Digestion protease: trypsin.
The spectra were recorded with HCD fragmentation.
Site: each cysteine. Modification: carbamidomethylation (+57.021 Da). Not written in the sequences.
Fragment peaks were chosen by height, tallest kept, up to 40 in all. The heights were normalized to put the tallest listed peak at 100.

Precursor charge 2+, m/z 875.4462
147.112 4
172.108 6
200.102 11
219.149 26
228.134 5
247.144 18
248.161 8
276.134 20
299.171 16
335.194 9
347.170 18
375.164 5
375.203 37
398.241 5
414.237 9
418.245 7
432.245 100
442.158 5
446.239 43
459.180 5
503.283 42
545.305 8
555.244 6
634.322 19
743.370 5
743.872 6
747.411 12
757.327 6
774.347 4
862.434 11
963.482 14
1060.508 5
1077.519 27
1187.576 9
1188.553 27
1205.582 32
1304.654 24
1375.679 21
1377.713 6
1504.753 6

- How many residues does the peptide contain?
  The peptide has 16 residues.

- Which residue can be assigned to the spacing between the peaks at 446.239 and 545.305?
  The distance between the peaks is 99.066, which fits the residue mass of valine (V), 99.068.

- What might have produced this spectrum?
  - VFQAVQNTDLMAPSTK [near certain]

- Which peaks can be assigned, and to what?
  147.11 (y_1) | 248.16 (y_2) | 335.19 (y_3) | 432.25 (y_4) | 503.28 (y_5) | 634.32 (y_6) | 747.41 (y_7) | 862.43 (y_8) | 963.48 (y_9) | 1077.52 (y_10) | 1205.58 (y_11) | 1304.65 (y_12) | 1375.68 (y_13) | 247.14 (b_2) | 375.20 (b_3) | 446.24 (b_4) | 545.31 (b_5) | 414.24 (y_4-H2O) | 1060.51 (y_10-NH3) | 1187.58 (y_11-H2O) | 1188.55 (y_11-NH3) | 743.37 (y_14-H2O 2+) | 743.87 (y_14-NH3 2+) | 219.15 (a_2) | 418.25 (a_4) | 172.11 (int QA-CO) | 200.10 (int QA) | 228.13 (int VQ) | 276.13 (int FQ) | 299.17 (int QAV) | 347.17 (int FQA) | 459.18 (int QNTD)

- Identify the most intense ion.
  m/z 432.245: y_4, the last 4 residues (PSTK), charge 1+.

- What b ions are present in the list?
  b2, b3, b4 and b5.

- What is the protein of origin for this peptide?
  Type 2 DNA topoisomerase 6 subunit B (top6B, Q6MJB6, Bdellovibrio bacteriovorus), residues 299 to 314.

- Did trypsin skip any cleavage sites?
  None.